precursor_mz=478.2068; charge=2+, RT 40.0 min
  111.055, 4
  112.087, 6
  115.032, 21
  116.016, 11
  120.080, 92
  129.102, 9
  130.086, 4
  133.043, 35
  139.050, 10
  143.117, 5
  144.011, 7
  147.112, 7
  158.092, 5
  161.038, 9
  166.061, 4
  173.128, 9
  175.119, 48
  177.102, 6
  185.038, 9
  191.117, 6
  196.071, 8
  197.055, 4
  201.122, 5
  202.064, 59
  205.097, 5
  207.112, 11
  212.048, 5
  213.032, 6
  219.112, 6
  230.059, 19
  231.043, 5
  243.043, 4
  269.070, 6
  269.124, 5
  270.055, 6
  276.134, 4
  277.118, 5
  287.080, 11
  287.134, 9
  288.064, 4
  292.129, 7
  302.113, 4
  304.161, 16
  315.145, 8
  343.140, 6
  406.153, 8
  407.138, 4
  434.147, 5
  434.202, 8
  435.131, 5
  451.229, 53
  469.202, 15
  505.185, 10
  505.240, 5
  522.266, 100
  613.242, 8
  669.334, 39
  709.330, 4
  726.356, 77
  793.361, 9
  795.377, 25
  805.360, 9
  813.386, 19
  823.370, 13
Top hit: C(+57.02)S(-18.01)GFAFER (probable)
Modifications: carbamidomethylation on C1 and dehydration on S2
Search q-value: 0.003
Residues the ladder does not order: none
Assigned peaks:
175.119 y1
304.161 y2
451.229 y3
522.266 y4
669.334 y5
726.356 y6
795.377 y7
230.059 b2
287.080 b3
434.147 b4
505.185 b5
158.092 y1-NH3
287.134 y2-NH3
434.202 y3-NH3
505.240 y4-NH3
709.330 y6-NH3
212.048 b2-H2O
269.070 b3-H2O
133.043 a1
202.064 a2
406.153 a4
469.202 parent-H2O++
177.102 internal GF-CO
191.117 internal FA-CO
205.097 internal GF
219.112 internal FA
276.134 internal GFA
277.118 internal FE
112.087 imm. R-NH3
120.080 imm. F

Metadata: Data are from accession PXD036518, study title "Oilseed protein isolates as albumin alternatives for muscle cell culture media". Conditions of this sample: organism: Brassica napus; material: rapeseed protein isolate; extract: alkaline extraction, acid precipitation, soluble at pH 7.2, ultrafiltration 3 kDa. Digestion protease: trypsin. These are HCD spectra acquired on Orbitrap Exploris 480.